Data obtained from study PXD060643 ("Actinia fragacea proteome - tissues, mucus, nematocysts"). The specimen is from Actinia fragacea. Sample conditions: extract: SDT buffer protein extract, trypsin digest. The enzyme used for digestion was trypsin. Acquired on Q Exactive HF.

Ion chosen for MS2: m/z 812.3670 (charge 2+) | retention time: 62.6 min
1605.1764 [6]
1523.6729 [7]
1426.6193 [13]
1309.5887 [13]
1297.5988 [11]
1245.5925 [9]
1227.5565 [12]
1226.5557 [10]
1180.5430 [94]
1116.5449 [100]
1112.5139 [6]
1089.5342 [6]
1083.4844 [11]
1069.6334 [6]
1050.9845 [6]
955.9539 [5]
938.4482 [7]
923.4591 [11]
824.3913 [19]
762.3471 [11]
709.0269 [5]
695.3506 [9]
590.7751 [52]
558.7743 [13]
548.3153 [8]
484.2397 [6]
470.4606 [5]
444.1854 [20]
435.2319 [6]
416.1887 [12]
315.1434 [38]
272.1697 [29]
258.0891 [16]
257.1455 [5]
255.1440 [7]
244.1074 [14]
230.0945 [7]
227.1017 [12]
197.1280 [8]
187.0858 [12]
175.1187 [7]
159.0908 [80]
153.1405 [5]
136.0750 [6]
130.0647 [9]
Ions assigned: imm. Y 136.0750, imm. W 159.0908, y1 175.1187, internal EP 227.1017, internal PC(+57.02)-CO 230.0945, internal GW 244.1074, y2-NH3 255.1440, internal PC(+57.02) 258.0891, y2 272.1697, b3 315.1434, a4 416.1887, y3 435.2319, b4 444.1854, y4 548.3153, y9-CH4SO++ 558.7743, y9++ 590.7751, y5 695.3506, y6 824.3913, y7 923.4591, y8 1083.4844, y9-CH4SO 1116.5449, y9 1180.5430, y10-CH4SO 1245.5925, y10 1309.5887
Candidate sequences:
1. AGWEPC(+57.02)VEM(+15.99)LYPR, confident
Mods: carbamidomethylation on C6 and oxidation on M9
Molecular formula: C72H106N18O21S2
Monoisotopic mass: 1622.7221 Da
Precursor error: -1.7 ppm
Residues the ladder does not order: A1-W3